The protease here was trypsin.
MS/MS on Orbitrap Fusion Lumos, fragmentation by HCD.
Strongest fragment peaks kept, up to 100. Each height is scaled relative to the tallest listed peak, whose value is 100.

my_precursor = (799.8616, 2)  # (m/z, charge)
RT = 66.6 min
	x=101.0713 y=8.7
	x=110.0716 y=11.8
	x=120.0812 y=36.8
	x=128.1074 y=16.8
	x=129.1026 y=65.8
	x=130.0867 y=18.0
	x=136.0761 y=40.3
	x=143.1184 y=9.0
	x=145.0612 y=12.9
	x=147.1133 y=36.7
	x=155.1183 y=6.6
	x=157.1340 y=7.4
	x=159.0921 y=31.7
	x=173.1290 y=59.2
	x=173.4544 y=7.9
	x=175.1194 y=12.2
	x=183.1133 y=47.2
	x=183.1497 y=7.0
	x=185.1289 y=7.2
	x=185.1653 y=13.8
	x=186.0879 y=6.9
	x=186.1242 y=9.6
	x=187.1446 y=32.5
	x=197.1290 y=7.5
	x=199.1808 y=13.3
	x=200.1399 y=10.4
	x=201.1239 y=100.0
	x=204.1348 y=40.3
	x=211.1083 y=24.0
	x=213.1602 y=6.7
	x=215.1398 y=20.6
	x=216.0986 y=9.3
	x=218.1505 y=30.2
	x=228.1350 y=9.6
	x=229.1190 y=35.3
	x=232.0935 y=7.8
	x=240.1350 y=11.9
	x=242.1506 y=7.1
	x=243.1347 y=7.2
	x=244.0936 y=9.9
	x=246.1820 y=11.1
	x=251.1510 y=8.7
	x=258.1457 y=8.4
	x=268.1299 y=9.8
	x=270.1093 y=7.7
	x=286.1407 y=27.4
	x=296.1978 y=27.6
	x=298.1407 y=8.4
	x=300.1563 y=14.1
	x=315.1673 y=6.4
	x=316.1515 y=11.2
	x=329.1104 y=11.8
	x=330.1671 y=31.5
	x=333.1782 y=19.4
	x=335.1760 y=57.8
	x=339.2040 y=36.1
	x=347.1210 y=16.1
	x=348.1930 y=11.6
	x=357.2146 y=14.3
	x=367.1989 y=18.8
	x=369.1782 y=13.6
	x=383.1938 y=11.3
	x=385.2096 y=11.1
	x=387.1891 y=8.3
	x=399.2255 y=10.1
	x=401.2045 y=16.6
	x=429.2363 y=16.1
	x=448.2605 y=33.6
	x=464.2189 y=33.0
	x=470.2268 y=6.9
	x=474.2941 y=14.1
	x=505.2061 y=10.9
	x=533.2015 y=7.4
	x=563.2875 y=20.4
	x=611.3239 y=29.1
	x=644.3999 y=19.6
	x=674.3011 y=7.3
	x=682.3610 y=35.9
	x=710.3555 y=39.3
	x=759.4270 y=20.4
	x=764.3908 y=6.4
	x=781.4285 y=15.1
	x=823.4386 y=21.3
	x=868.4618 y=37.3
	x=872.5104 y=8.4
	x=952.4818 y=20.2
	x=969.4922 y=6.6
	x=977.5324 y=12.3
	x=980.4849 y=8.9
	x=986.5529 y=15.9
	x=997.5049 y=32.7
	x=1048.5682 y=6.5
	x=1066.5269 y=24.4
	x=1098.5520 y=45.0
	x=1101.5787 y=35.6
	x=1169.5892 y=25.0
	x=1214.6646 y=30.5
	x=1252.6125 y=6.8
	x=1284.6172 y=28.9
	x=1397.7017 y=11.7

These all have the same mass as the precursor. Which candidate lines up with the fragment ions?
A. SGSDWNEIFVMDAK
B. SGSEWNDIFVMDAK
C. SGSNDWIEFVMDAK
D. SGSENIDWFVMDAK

A, SGSDWNEIFVMDAK.

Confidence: 0.99
Ion assignments: 201.1239 = y2-NH3; 129.1026 = y1-H2O; 710.3555 = y6; 120.0812 = immonium F; 147.1133 = y1; 464.2189 = y4; 159.0921 = immonium W; 218.1505 = y2; 1066.5269 = y9; 823.4386 = y7; 563.2875 = y5; 952.4818 = y8; 333.1782 = y3; 130.0867 = y1-NH3; 347.1210 = b4; 145.0612 = b2; 329.1104 = b4-H2O; 316.1515 = y3-NH3; 505.2061 = a5; 200.1399 = y2-H2O; 232.0935 = b3; 533.2015 = b5; 1252.6125 = y10; 315.1673 = y3-H2O
Further peaks fit a co-eluting peptide: VTLDATESVAYIMGK, charge 2, m/z 799.41; its peaks: 204.1348 = y2; 335.1760 = y3; 429.2363 = b4; 448.2605 = y4; 611.3239 = y5; 682.3610 = y6; 781.4285 = y7; 868.4618 = y8; 997.5049 = y9; 1098.5520 = y10; 1169.5892 = y11; 1284.6172 = y12; 1397.7017 = y13